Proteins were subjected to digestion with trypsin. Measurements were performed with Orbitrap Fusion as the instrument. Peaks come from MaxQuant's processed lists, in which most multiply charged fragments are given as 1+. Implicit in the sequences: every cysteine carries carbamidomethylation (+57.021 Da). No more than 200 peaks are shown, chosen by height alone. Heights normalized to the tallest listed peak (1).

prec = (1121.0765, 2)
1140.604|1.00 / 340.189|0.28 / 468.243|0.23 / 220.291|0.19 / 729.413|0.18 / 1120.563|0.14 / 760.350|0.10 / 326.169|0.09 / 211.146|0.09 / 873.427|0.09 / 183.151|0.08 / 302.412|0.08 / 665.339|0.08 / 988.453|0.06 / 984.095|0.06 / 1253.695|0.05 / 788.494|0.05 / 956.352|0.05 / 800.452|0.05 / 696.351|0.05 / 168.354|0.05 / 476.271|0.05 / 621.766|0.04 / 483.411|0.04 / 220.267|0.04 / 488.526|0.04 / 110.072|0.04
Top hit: DLPLEQYEIPGWAGPVTVEK (confidence 0.90)
Mods: none; Chemical formula: C104H157N23O32; Precursor error: +0.9 ppm; Share of listed intensity explained: 67%; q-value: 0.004; Measured neutral mass: 2240.138 Da; Order not fixed by the main ion series: D1-P3, L4-Q6, Y7-E8, P10-W12, G14-V16, T17-K20
Peak identities: internal LP (211.15), b3 (326.17), internal PLE (340.19), internal PLEQ (468.24), y4 (476.27), b6 (696.35), y7 (729.41), internal PLEQYE (760.35), y8 (800.45), b8 (988.45), y11 (1140.60), y12 (1253.70)